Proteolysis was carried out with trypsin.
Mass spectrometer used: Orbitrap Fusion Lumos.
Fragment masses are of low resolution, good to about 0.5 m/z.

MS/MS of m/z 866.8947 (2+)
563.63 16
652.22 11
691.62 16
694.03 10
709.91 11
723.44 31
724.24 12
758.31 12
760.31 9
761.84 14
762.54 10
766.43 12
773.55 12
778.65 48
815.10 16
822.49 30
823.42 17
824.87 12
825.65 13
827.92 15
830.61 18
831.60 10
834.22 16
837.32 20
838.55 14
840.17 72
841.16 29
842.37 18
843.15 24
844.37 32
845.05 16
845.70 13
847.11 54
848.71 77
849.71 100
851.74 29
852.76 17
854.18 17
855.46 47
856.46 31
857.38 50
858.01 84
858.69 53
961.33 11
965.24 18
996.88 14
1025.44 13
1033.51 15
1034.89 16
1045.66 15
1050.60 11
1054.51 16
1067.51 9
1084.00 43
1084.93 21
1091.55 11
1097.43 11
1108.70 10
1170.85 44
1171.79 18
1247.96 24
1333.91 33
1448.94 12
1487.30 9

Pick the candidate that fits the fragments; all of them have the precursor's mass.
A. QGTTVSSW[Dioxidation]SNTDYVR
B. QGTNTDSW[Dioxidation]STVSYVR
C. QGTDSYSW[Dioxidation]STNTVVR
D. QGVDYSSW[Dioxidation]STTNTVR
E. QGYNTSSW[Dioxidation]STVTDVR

D, namely QGVDYSSW[Dioxidation]STTNTVR. Looking at matched b and y ions, we get 2 for A, 2 for B, 2 for C, 8 for D and 0 for E.

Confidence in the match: 90%
Peak identities: [(563.63, "b5"), (691.62, "y6"), (778.65, "y7"), (858.01, "parent-H2O 2+"), (996.88, "y8"), (1084.00, "y9"), (1084.93, "y9 isotope"), (1170.85, "y10"), (1171.79, "y10 isotope"), (1333.91, "y11"), (1448.94, "y12")]